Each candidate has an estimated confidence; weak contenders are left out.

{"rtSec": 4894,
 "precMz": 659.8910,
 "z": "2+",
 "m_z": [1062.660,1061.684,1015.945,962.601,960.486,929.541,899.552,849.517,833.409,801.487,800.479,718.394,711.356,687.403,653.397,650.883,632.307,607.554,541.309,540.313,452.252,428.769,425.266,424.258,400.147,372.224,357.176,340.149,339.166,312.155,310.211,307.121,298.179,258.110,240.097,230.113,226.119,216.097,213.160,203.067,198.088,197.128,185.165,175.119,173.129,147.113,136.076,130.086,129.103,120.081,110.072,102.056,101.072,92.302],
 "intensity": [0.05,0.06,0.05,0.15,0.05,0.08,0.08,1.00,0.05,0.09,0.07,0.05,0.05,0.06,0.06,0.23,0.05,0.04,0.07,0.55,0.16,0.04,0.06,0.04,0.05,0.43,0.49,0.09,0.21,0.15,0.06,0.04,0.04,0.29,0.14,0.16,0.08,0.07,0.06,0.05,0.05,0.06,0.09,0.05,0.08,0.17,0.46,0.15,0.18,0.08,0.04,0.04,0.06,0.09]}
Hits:
#1 QEVLPVLPAPQK - almost certain, 99%
Modifications: none; Bonds covered: 7 of 11; Neutral mass: 1317.767 Da
Peak annotations: 101.072: a1, 102.056: imm(E), 129.103: y1-18, 130.086: y1-17, 147.113: y1, 185.165: VL-28 internal, 197.128: PV internal, 213.160: VL internal, 226.119: PQ internal, 230.113: a2, 240.097: b2-18, 258.110: b2, 310.211: VLP internal, 339.166: b3-18, 340.149: b3-17, 357.176: b3, 372.224: y3, 425.266: y8^2+, 452.252: b4-18, 540.313: y5, 650.883: p-18^2+, 653.397: y6, 849.517: y8, 929.541: b9-18, 962.601: y9

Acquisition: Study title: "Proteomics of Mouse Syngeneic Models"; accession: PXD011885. Sample organism: Mus musculus. Conditions of this sample: strain: CT26; tumor type: colorectal cancer; extract: membrane-enriched fraction. The digest was prepared with trypsin. The spectra come from Q Exactive, and fragmentation was by HCD.